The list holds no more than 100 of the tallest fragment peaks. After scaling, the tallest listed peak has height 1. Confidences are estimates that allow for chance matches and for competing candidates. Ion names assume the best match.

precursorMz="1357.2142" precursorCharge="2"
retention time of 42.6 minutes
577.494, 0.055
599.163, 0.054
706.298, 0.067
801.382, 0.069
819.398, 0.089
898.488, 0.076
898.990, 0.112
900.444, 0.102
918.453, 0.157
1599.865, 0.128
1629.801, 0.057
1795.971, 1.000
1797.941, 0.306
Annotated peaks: [(1599.87, "y16"), (1795.97, "y18"), (898.49, "y18^2+"), (706.30, "b7"), (819.40, "b8"), (918.45, "b9"), (801.38, "b8-H2O"), (900.44, "b9-H2O"), (898.99, "y18^2+ M+1")]
ID: GLFDGESLVPVGPAEVDFAGALVAVQR
How sure: 60%
Not ruled out: none of these, 40%
Observed mass: 2712.414 Da

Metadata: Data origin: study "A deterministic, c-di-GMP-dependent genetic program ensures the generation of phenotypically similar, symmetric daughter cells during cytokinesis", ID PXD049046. The sample material stems from Myxococcus xanthus. Sample conditions: material: cells; treatment: biotin 100 µM and cephalexin 35 µg/ml; time: 4 h; medium: 1% CTT liquid medium; extract: streptavidin enrichment of biotinylated proteins, on-bead tryptic digest. Peptides were generated by digestion with trypsin. The mass spectrometer used was Orbitrap Exploris 480, with HCD as the fragmentation method.